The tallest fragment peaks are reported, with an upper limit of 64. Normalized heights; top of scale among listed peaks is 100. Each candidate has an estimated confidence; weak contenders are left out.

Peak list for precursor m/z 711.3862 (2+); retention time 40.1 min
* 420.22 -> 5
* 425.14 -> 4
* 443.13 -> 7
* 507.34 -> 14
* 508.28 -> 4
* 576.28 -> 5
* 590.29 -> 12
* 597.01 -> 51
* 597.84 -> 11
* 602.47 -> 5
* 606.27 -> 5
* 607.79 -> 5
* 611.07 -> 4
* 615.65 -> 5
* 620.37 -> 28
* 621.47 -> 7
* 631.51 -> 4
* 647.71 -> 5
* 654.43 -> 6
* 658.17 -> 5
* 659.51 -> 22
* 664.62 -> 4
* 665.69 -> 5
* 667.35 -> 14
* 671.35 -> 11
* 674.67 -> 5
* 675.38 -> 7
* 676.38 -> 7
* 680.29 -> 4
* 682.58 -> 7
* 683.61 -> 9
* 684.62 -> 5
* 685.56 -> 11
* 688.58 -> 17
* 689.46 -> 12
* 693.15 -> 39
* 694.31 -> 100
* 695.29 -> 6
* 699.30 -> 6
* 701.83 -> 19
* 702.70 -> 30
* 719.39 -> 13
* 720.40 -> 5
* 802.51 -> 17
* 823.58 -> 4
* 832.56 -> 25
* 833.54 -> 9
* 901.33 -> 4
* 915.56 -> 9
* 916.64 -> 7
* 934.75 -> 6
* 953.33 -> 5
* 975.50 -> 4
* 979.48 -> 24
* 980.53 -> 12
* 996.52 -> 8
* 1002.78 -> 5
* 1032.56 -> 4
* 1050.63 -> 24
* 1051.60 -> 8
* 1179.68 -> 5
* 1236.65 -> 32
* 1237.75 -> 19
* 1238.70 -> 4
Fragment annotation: 420.22 is y4 | 443.13 is b5 | 507.34 is y5 | 508.28 is y5+i | 590.29 is b6 | 620.37 is y6 | 621.47 is y6+i | 675.38 is a7 | 702.70 is precursor-H2O²⁺ | 719.39 is y7 | 720.40 is y7+i | 802.51 is b8 | 832.56 is y8 | 833.54 is y8+i | 915.56 is b9 | 979.48 is y9 | 980.53 is y9+i | 1032.56 is y10-H2O | 1050.63 is y10 | 1051.60 is y10+i | 1179.68 is y11 | 1236.65 is y12 | 1237.75 is y12+i
Candidates:
- GKGEAFLVLSGSEK: 0.99
Intensity explained: 41% | Bond coverage: 9 of 13 | Order taken from the database: G1-K2, G11-K14

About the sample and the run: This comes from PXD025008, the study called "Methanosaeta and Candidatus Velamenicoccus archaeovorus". Recorded for this sample: run type: fraction series; organism: Methanosaeta and Candidatus Velamenicoccus archaeovorus (enrichment culture); material: cells; medium: methanogenic medium with limonene as carbon source; fraction: gel slice 02. The digest was prepared with trypsin. Instrument: LTQ Orbitrap Velos; fragmentation: CID. Fragments were measured at unit resolution, so match them within 0.5 m/z.